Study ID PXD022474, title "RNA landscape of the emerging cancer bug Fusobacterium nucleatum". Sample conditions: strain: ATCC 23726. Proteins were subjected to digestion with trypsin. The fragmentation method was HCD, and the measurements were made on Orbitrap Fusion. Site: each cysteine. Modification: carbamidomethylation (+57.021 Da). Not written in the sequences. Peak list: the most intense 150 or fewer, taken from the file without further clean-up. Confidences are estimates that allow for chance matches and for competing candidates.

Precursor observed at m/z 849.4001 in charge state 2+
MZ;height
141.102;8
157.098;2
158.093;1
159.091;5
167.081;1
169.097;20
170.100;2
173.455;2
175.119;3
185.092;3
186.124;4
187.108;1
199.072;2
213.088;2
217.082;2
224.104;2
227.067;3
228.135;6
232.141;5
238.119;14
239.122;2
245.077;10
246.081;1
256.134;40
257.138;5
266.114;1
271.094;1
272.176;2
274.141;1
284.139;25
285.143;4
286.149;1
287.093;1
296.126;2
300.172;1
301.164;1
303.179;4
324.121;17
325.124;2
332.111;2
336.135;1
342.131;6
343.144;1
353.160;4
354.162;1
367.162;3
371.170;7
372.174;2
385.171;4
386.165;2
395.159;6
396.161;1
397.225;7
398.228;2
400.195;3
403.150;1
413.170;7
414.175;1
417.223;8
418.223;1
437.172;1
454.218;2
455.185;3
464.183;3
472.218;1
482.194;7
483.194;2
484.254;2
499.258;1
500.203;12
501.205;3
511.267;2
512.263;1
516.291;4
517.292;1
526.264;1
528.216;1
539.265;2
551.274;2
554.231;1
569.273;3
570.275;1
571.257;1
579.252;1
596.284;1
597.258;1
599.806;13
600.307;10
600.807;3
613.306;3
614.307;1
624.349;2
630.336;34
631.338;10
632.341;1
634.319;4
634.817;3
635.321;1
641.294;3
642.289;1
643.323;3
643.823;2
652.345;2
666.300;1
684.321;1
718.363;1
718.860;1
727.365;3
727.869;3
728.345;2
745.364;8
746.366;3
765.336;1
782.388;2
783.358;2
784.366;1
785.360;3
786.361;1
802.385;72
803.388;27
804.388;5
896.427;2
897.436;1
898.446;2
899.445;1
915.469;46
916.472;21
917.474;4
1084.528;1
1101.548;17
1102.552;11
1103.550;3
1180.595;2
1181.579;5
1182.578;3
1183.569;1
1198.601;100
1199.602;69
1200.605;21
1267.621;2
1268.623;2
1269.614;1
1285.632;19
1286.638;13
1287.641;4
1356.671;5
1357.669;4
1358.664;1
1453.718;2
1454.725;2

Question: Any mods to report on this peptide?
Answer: No, there is none to report.

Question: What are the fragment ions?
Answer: 141.102 (internal-PA-CO), 157.098 (internal-SP-CO), 158.093 (y(1)-NH3), 159.091 (imm. W), 167.081 (internal-SP-H2O), 169.097 (internal-PA), 170.100 (internal-PA isotope), 175.119 (y(1)), 185.092 (internal-SP), 213.088 (internal-DP), 217.082 (a(2)), 227.067 (b(2)-H2O), 232.141 (y(2)), 245.077 (b(2)), 246.081 (b(2) isotope), 272.176 (internal-WL-CO), 284.139 (internal-PW), 285.143 (internal-PW isotope), 300.172 (internal-WL), 303.179 (y(3)), 324.121 (b(3)-H2O), 325.124 (b(3)-H2O isotope), 342.131 (b(3)), 353.160 (internal-SPW-H2O), 354.162 (internal-SPW-H2O isotope), 371.170 (internal-SPW), 372.174 (internal-SPW isotope), 385.171 (a(4)), 395.159 (b(4)-H2O), 396.161 (b(4)-H2O isotope), 397.225 (internal-PWL), 398.228 (internal-PWL isotope), 400.195 (y(4)-NH3), 413.170 (b(4)), 414.175 (b(4) isotope), 417.223 (y(4)), 418.223 (y(4) isotope), 472.218 (internal-WLGD), 482.194 (b(5)-H2O), 483.194 (b(5)-H2O isotope), 484.254 (internal-SPWL), 499.258 (y(5)-NH3), 500.203 (b(5)), 501.205 (b(5) isotope), 516.291 (y(5)), 517.292 (y(5) isotope), 539.265 (internal-PASPW), 551.274 (y(10) 2+), 569.273 (internal-PWLGD), 570.275 (internal-PWLGD isotope), 597.258 (b(6)), 599.806 (y(11) 2+), 600.307 (y(11) 2+ isotope), 600.807 (y(11) 2+ 2nd isotope), 613.306 (y(6)-NH3), 614.307 (y(6)-NH3 isotope), 630.336 (y(6)), 631.338 (y(6) isotope), 632.341 (y(6) 2nd isotope), 634.319 (y(12)-H2O 2+), 634.817 (y(12)-H2O 2+ isotope), 635.321 (y(12)-H2O 2+ 2nd isotope), 643.323 (y(12) 2+), 643.823 (y(12) 2+ isotope), 652.345 (internal-PASPWL), 718.363 (y(14)-H2O 2+), 718.860 (y(14)-NH3 2+), 727.365 (y(14) 2+), 727.869 (y(14) 2+ isotope), 745.364 (y(7)), 746.366 (y(7) isotope), 785.360 (y(8)-NH3), 786.361 (y(8)-NH3 isotope), 802.385 (y(8)), 803.388 (y(8) isotope), 804.388 (y(8) 2nd isotope), 896.427 (b(8)), 897.436 (b(8) isotope), 898.446 (y(9)-NH3), 899.445 (y(9)-NH3 isotope), 915.469 (y(9)), 916.472 (y(9) isotope), 917.474 (y(9) 2nd isotope), 1084.528 (y(10)-NH3), 1101.548 (y(10)), 1102.552 (y(10) isotope), 1103.550 (y(10) 2nd isotope), 1180.595 (y(11)-H2O), 1181.579 (y(11)-NH3), 1182.578 (y(11)-NH3 isotope), 1198.601 (y(11)), 1199.602 (y(11) isotope), 1200.605 (y(11) 2nd isotope), 1267.621 (y(12)-H2O), 1268.623 (y(12)-H2O isotope), 1285.632 (y(12)), 1286.638 (y(12) isotope), 1287.641 (y(12) 2nd isotope), 1356.671 (y(13)), 1357.669 (y(13) isotope), 1358.664 (y(13) 2nd isotope), 1453.718 (y(14)), 1454.725 (y(14) isotope)

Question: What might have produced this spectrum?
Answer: EDPASPWLGDNVNAGR (almost certain, 99%)